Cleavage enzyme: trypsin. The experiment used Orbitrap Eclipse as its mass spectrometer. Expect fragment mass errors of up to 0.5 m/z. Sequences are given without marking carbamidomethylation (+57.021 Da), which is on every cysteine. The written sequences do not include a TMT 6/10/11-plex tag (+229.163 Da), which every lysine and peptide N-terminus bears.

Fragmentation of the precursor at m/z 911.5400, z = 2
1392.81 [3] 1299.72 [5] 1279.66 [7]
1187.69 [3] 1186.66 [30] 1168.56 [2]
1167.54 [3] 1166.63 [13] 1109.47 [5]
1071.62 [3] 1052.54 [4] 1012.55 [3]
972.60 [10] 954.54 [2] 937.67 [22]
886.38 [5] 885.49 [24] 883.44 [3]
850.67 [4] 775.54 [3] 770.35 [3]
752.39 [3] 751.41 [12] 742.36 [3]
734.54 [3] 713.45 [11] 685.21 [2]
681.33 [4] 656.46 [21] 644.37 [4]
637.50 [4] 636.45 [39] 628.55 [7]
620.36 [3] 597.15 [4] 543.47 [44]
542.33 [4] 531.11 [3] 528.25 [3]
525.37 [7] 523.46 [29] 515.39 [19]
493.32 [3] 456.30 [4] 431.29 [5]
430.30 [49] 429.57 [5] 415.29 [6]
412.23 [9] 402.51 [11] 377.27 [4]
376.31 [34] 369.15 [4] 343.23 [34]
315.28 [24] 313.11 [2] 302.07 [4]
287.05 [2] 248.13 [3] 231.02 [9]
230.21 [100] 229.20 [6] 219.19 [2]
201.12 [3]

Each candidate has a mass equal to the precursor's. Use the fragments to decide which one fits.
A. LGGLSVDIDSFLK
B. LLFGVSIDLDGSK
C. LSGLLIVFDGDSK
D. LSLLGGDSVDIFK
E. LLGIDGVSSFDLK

Selected: D, LSLLGGDSVDIFK.

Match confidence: firm, 99%
Annotation: 315.28 is a1 | 343.23 is b1 | 376.31 is y1 | 377.27 is y1 13C | 412.23 is b2-18 | 430.30 is b2 | 431.29 is b2 13C | 515.39 is a3 | 523.46 is y2 | 525.37 is b3-18 | 543.47 is b3 | 628.55 is a4 | 636.45 is y3 | 637.50 is y3 13C | 656.46 is b4 | 713.45 is b5 | 751.41 is y4 | 752.39 is y4 13C | 850.67 is y5 | 885.49 is b7 | 886.38 is b7 13C | 937.67 is y6 | 954.54 is b8-18 | 972.60 is b8 | 1052.54 is y7 | 1071.62 is b9 | 1166.63 is y9 | 1167.54 is y9 13C | 1186.66 is b10 | 1187.69 is b10 13C | 1279.66 is y10 | 1299.72 is b11 | 1392.81 is y11